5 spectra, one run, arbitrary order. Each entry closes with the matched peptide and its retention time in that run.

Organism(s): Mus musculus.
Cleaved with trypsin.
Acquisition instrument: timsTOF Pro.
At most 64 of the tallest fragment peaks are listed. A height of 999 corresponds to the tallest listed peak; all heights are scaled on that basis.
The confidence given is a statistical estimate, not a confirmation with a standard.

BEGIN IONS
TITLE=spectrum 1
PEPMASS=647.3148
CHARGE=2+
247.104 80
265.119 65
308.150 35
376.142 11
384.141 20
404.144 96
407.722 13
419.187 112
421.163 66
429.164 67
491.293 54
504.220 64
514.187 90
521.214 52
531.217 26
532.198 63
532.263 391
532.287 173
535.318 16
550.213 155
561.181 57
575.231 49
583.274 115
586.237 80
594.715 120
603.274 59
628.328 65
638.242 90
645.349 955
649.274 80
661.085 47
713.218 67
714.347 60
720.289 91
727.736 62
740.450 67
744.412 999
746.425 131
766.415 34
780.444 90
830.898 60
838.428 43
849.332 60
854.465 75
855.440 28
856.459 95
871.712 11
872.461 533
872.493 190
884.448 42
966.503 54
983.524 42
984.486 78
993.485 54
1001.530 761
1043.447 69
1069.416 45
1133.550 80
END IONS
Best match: EYEQVIIEDR (prob. 99%)
Assigned peaks: 265.119 [a2] | 404.144 [b3-H2O] | 419.187 [y3] | 532.198 [b4-H2O] | 532.263 [y4] | 550.213 [b4] | 628.328 [y5-NH3] | 645.349 [y5] | 649.274 [b5] | 744.412 [y6] | 854.465 [y7-H2O] | 855.440 [y7-NH3] | 872.493 [y7] | 983.524 [y8-H2O] | 984.486 [y8-NH3] | 1001.530 [y8]
RT (min): 8.0

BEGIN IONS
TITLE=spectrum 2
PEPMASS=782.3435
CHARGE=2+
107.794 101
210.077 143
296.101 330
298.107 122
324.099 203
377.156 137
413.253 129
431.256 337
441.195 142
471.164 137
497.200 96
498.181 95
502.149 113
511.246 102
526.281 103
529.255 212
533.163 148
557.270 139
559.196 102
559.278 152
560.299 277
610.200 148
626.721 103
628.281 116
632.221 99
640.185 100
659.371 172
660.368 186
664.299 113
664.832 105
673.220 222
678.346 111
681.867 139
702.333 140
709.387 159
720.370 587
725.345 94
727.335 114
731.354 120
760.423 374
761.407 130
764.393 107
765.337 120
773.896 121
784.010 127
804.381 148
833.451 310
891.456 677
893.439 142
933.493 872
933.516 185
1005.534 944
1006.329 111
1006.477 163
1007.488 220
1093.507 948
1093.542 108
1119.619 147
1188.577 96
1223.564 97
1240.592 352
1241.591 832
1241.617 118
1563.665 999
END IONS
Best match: C(+57.02)YFSDMTVEGGGLK (prob. 99%)
Assigned peaks: 296.101 [a2] | 324.099 [b2] | 431.256 [y5] | 471.164 [b3] | 560.299 [y6] | 659.371 [y7] | 673.220 [b5] | 702.333 [y13++] | 760.423 [y8] | 891.456 [y9] | 1006.477 [y10] | 1093.507 [y11] | 1223.564 [y12-NH3] | 1240.592 [y12] | 1563.665 [parent]
RT (min): 10.8

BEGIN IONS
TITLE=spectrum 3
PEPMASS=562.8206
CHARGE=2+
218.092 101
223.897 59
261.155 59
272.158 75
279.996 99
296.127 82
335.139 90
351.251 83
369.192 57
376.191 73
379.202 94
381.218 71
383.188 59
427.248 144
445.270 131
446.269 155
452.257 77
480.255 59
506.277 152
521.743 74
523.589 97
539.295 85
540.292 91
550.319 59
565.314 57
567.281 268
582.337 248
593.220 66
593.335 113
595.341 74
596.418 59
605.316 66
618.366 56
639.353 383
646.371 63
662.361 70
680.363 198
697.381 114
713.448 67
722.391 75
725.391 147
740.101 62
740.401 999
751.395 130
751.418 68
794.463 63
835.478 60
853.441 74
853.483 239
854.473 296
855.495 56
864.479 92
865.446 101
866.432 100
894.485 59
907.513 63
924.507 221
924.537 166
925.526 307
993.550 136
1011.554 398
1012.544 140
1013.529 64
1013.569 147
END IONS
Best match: ISALTGHLANK (prob. 99%)
Assigned peaks: 261.155 [y2] | 272.158 [b3] | 427.248 [y8++] | 445.270 [y4] | 506.277 [y10++] | 565.314 [y5-NH3] | 582.337 [y5] | 639.353 [y6] | 662.361 [b7-H2O] | 680.363 [b7] | 722.391 [y7-H2O] | 740.401 [y7] | 835.478 [y8-H2O] | 853.483 [y8] | 864.479 [b9] | 907.513 [y9-NH3] | 924.537 [y9] | 993.550 [y10-H2O] | 1011.554 [y10]
RT (min): 5.3

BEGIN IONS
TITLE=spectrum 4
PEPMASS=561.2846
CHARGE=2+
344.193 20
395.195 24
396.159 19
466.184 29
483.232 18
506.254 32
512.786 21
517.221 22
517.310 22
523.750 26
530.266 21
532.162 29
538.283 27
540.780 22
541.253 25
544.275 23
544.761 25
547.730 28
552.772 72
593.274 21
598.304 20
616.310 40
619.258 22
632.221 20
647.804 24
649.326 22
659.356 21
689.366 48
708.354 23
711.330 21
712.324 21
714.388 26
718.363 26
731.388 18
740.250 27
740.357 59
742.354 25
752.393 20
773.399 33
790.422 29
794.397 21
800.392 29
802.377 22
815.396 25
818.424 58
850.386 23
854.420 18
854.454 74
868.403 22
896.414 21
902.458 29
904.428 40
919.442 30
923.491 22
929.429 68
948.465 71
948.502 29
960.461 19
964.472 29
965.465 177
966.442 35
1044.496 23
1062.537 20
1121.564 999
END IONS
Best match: RPQFSTTER (prob. 98%)
Assigned peaks: 483.232 [y8++] | 506.254 [y4] | 552.772 [parent-NH3++] | 593.274 [y5] | 598.304 [b5-H2O] | 616.310 [b5] | 740.357 [y6] | 800.392 [b7-H2O] | 818.424 [b7] | 850.386 [y7-H2O] | 868.403 [y7] | 929.429 [b8-H2O] | 965.465 [y8] | 1121.564 [parent]
RT (min): 3.2

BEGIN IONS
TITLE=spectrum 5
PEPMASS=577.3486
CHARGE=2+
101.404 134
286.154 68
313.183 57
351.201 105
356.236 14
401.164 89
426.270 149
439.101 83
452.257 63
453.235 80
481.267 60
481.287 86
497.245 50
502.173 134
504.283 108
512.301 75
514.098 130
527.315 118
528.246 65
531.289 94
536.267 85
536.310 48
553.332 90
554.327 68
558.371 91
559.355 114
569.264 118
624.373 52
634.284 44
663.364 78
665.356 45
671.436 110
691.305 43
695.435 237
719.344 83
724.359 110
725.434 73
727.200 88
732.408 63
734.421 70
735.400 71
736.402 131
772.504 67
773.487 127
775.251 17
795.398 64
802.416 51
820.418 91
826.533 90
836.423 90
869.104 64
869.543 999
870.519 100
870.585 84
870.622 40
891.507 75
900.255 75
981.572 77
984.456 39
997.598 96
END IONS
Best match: GVQPTILQAVK (prob. 95%)
Assigned peaks: 426.270 [y8-H2O++] | 553.332 [internal PTILQ] | 558.371 [y5] | 624.373 [internal PTILQA] | 671.436 [y6] | 772.504 [y7] | 869.543 [y8] | 891.507 [b9-NH3] | 997.598 [y9]
RT (min): 10.0